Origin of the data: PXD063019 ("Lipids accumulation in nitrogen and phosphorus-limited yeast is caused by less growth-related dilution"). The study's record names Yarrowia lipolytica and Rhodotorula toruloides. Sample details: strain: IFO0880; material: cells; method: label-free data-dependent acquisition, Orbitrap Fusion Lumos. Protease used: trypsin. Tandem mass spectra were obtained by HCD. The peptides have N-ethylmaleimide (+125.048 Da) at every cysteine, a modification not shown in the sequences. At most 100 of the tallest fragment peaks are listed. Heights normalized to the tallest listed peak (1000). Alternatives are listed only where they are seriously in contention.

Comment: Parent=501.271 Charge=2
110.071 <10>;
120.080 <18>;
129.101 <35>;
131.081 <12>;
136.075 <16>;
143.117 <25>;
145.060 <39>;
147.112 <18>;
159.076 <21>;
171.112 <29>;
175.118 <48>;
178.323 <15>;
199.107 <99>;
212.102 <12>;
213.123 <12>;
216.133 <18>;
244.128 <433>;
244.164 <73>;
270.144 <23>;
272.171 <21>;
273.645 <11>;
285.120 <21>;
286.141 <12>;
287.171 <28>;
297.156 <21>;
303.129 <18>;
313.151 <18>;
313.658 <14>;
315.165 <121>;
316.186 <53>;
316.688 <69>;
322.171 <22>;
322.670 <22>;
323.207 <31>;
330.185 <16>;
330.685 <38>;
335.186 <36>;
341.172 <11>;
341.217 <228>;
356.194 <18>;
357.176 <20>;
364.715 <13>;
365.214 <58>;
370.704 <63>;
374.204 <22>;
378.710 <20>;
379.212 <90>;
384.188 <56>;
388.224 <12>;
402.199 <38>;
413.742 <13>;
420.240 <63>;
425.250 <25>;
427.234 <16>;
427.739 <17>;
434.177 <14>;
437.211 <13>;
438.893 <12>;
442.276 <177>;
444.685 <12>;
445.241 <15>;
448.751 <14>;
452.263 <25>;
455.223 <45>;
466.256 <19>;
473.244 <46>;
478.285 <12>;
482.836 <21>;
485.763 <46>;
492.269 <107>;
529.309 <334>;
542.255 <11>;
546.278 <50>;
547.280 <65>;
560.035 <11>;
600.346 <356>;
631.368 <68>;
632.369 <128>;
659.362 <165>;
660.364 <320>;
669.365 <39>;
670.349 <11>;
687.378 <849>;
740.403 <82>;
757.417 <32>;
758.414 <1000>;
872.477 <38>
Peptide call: SGVASASPAVR (0.99)
Theoretical neutral mass: 1000.5302 Da
Share of listed intensity explained: 64%
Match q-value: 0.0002
Protein match: Mannose-6-phosphate isomerase (FGENESH: predicted gene_9.255, A0A0K3CJB9)
Protein positions: 218-228
Annotated peaks: int. AS-CO (131.081), int. VA-CO (143.117), b2+ (145.060), int. AS (159.076), int. VA (171.112), y1+ (175.118), a3+ (216.133), b3+ (244.128), a4+ (287.171), b4-H2O+ (297.156), b4+ (315.165), y7-H2O++ (335.186), y8-H2O++ (370.704), a5+ (374.204), b5-H2O+ (384.188), b5+ (402.199), y9-H2O++ (420.240), y4-NH3+ (425.250), y4+ (442.276), y10-H2O++ (448.751), b6-H2O+ (455.223), prec-H2O++ (492.269), y5+ (529.309), b7-H2O+ (542.255), y6+ (600.346), y7-H2O+ (669.365), y7-NH3+ (670.349), y7+ (687.378), y8-H2O+ (740.403), y8+ (758.414)